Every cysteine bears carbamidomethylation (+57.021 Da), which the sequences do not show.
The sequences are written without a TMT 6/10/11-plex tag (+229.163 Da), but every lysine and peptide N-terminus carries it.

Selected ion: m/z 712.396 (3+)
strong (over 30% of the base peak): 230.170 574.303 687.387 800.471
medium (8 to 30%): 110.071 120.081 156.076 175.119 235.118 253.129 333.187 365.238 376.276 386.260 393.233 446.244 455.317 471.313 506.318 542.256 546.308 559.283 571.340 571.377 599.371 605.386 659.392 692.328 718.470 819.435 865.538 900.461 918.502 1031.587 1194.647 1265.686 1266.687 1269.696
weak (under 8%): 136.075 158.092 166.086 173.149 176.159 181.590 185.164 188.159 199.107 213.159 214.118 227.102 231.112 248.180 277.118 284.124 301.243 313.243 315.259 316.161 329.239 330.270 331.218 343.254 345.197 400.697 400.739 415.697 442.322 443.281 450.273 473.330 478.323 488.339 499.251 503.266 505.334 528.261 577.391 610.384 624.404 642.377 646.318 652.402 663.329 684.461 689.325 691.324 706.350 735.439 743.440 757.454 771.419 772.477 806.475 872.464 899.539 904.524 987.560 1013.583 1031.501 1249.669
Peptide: TDGALLVNAM(ox)FFKPH (prob. 99%)
PTMs: oxidation on M10; Calculated mass: 2134.1651 Da; Intensity explained: 39%; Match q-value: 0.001
What each peak is: 230.170 -> intact tag; 687.387 -> b5; 800.471 -> b6; 574.303 -> b4; 110.071 -> imm H; 253.129 -> y2; 235.118 -> y2-H2O; 120.081 -> imm F; 156.076 -> y1; 659.392 -> a5; 546.308 -> a4; 446.244 -> b2; 899.539 -> b7; 503.266 -> b3; 652.402 -> FFK internal; 772.477 -> a6; 1013.583 -> b8; 757.454 -> y4; 904.524 -> y5; 987.560 -> y6-CH4SO; 331.218 -> b1; 610.384 -> y3

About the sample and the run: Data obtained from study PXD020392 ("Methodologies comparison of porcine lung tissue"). The sample originates from Sus scrofa domesticus. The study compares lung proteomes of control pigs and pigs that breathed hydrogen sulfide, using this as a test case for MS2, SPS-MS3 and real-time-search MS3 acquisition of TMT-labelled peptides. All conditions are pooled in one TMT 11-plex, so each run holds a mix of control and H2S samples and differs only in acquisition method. Sample conditions: material: lung tissue; tmt mix: control and hydrogen sulfide inhalation lung samples; fraction: fraction 4. Proteins were cut into peptides with trypsin. For these measurements the instrument was Orbitrap Fusion Lumos and fragmentation was done by HCD.